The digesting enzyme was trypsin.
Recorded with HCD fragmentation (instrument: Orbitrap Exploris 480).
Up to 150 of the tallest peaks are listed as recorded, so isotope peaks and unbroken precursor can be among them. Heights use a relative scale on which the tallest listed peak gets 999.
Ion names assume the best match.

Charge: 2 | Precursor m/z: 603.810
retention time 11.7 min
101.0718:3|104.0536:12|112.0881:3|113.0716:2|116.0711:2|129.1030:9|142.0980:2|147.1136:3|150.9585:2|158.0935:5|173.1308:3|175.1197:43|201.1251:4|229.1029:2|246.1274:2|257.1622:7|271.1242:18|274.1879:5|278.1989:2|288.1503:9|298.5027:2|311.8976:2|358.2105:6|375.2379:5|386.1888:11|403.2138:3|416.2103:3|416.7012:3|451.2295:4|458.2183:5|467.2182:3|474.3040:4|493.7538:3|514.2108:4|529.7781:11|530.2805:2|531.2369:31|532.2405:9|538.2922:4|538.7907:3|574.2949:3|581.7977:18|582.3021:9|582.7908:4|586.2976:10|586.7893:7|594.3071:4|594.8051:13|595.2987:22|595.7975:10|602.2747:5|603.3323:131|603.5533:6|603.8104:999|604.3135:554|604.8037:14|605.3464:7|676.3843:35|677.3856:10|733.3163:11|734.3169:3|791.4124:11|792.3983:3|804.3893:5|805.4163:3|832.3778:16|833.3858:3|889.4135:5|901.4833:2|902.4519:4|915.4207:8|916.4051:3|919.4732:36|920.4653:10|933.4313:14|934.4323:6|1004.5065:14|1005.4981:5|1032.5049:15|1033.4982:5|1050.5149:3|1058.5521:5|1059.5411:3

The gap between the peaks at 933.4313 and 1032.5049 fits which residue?
Subtraction gives 99.0736, which matches the residue mass of valine (V) (99.0684).

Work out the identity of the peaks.
mz,ion
175.1197,y1 +R
274.1879,y2 +V
375.2379,y3 +T
474.3040,y4 +V
676.3843,y6 +AM
791.4124,y7 +D
919.4732,y8 +Q
538.2922,y9^2 +R
288.1503,b2 +MR
416.2103,b3 +Q
531.2369,b4 +D
733.3163,b6 +AM
832.3778,b7 +V
416.7012,b7^2
933.4313,b8 +T
467.2182,b8^2
1032.5049,b9 +V
158.0935,y1-NH3
257.1622,y2-NH3
358.2105,y3-NH3
902.4519,y8-NH3
451.2295,y8-H2O^2
1058.5521,y9-NH3
529.7781,y9-NH3^2
271.1242,b2-NH3
514.2108,b4-NH3
915.4207,b8-H2O
916.4051,b8-NH3
458.2183,b8-H2O^2
804.3893,a7
1004.5065,a9
594.8051,p-H2O^2
595.2987,p-NH3^2
603.8104,p^2
173.1308,int(VT-CO)
201.1251,int(VT)
101.0718,immonium Q
104.0536,immonium M
112.0881,immonium R-NH3
530.2805,y9-NH3^2 M+1
532.2405,b4 M+1
538.7907,y9^2 M+1
595.7975,p-NH3^2 M+1
604.3135,p^2 M+1
677.3856,y6 M+1
734.3169,b6 M+1
833.3858,b7 M+1
934.4323,b8 M+1

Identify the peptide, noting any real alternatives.
MRQDAMVTVR
Conf.: 99%

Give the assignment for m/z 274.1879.
Peak at m/z 274.1879, assigned y2: the last 2 residues (VR), charge 1+.

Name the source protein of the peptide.
Methyl-accepting chemotaxis protein (C3Y92_09005, A0A4P6HKB3, Solidesulfovibrio carbinolicus), residues 274 to 283.